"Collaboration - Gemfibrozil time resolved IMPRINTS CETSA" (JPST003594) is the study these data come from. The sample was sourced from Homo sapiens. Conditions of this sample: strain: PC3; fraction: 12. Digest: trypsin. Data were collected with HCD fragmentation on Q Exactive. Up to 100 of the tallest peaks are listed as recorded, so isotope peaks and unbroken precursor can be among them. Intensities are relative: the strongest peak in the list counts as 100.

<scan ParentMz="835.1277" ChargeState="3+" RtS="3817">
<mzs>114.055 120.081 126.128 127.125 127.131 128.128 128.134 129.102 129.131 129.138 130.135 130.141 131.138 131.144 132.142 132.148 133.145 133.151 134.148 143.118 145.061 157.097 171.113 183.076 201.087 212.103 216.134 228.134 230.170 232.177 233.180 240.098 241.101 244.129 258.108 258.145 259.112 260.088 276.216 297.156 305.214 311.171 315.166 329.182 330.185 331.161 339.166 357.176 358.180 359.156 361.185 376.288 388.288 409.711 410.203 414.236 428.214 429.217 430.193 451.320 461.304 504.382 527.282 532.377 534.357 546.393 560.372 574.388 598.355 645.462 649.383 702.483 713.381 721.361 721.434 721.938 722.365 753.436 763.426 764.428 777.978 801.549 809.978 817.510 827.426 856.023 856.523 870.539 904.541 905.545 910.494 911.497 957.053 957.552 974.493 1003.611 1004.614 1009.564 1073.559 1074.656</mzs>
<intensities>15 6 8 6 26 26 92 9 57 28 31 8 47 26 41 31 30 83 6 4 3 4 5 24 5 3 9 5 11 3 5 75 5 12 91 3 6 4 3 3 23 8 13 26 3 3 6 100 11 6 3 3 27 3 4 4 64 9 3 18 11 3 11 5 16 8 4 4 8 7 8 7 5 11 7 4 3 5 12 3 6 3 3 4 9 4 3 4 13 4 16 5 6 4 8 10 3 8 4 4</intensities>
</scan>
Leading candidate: (+42.01)-ASGVAVSDGVIK(+304.21)VFNDM(+15.99)K(+304.21)
Match confidence: confident, 99%
Modifications: acetylation on the N-terminus, a TMTpro tag on K12, oxidation on M17 and a TMTpro tag on K18
Formula: C98[13C]14H185N23[15N]4O34S
Theoretical neutral mass: 2502.3649 Da
Precursor mass error: -1.5 ppm
Matched intensity: 87%
Bond coverage: 14 of 17
Protein match: Cofilin-1 (CFL1, P23528)
Protein positions: 2-19
Taxon: Homo sapiens
Precursor neutral mass: 2502.361 Da
Peak identities: 114.055: b1+, 120.081: imm F, 126.128: reporter ion, 127.125: reporter ion, 127.131: reporter ion, 128.128: reporter ion, 128.134: reporter ion, 129.102: GV-CO internal, 129.131: reporter ion, 129.138: reporter ion, 130.135: reporter ion, 130.141: reporter ion, 131.138: reporter ion, 131.144: reporter ion, 132.142: reporter ion, 132.148: reporter ion, 133.145: reporter ion, 133.151: reporter ion, 134.148: reporter ion, 143.118: VA-CO internal, 145.061: SG internal, 157.097: GV internal, 171.113: VA internal, 183.076: b2-H2O+, 201.087: b2+, 228.134: GVA internal, 240.098: b3-H2O+, 241.101: b3-H2O+ iso1, 244.129: SGV internal, 258.108: b3+, 258.145: AVS internal, 259.112: b3+ iso1, 260.088: SDG internal, 305.214: whole tag, 315.166: SGVA internal, 329.182: a4+, 330.185: a4+ iso1, 339.166: b4-H2O+, 357.176: b4+, 358.180: b4+ iso1, 359.156: VSDG internal, 361.185: VFN internal, 410.203: b5-H2O+, 428.214: b5+, 429.217: b5+ iso1, 451.320: y1+, 504.382: K(+304.21)V-CO internal, 527.282: b6+, 532.377: K(+304.21)V internal, 534.357: y2-CH4SO+, 546.393: IK(+304.21) internal, 598.355: y2+, 645.462: VIK(+304.21) internal, 649.383: y3-CH4SO+, 702.483: GVIK(+304.21) internal, 713.381: y3+, 721.434: y7-CH4SO++, 721.938: y7-CH4SO++ iso1, 753.436: y7++, 763.426: y4-CH4SO+, 764.428: y4-CH4SO+ iso1, 777.978: y8-CH4SO++, 809.978: y8++, 827.426: y4+, 910.494: y5-CH4SO+, 911.497: y5-CH4SO+ iso1, 974.493: y5+, 1009.564: y6-CH4SO+, 1073.559: y6+